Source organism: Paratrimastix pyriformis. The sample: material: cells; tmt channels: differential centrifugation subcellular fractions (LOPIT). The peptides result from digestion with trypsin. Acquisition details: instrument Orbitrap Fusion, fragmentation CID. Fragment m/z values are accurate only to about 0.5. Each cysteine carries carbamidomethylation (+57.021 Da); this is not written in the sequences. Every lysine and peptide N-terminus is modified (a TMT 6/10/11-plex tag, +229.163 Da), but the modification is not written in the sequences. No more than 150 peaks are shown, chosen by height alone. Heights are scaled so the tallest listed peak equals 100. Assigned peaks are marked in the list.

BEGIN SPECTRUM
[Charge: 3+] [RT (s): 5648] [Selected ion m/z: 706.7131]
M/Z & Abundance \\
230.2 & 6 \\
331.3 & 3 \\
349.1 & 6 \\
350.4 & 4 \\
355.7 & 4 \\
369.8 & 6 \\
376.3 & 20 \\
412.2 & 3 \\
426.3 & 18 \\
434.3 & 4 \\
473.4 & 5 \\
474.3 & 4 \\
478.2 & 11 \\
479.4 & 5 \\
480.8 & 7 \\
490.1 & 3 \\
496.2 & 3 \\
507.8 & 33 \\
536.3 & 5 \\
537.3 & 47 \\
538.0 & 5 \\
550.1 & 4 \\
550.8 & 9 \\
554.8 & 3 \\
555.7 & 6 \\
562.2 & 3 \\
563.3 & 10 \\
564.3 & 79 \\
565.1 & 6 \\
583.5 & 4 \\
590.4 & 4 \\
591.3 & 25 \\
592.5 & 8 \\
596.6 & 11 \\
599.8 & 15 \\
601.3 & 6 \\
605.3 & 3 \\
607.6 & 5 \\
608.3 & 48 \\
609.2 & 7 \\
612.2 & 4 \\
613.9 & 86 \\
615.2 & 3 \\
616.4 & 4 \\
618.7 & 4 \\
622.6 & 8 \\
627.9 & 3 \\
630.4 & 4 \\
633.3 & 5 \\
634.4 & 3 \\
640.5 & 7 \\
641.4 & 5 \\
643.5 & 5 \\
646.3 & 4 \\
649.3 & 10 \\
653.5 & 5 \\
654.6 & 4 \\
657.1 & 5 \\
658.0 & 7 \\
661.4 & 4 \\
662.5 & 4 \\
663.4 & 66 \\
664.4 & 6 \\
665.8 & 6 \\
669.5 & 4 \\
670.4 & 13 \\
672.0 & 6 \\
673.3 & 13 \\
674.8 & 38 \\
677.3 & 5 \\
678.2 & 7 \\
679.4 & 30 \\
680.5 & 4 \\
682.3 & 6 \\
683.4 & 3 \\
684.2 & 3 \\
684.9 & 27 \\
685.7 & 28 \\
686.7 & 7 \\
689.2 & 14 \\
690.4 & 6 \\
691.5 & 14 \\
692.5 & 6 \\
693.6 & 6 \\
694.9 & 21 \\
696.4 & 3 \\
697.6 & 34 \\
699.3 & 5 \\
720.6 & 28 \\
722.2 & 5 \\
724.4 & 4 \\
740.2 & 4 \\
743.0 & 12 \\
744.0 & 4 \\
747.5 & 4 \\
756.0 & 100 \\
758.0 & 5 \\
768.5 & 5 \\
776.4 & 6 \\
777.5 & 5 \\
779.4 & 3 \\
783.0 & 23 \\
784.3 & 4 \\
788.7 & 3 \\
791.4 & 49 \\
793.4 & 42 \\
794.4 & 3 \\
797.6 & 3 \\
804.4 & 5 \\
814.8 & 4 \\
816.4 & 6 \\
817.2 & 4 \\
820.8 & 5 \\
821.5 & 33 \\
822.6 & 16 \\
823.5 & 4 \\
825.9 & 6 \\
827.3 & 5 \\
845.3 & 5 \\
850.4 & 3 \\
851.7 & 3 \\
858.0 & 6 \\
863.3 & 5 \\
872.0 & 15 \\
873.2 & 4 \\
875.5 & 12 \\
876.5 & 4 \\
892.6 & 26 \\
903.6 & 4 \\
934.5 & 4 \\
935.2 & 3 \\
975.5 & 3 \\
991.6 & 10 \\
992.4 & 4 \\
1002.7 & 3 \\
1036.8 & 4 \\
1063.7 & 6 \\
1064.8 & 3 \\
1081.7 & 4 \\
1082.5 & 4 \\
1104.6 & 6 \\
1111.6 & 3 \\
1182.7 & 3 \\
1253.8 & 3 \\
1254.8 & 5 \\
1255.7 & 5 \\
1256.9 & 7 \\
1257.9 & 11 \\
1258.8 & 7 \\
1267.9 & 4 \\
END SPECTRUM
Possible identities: no reliable match
Observed mass: 2117.117 Da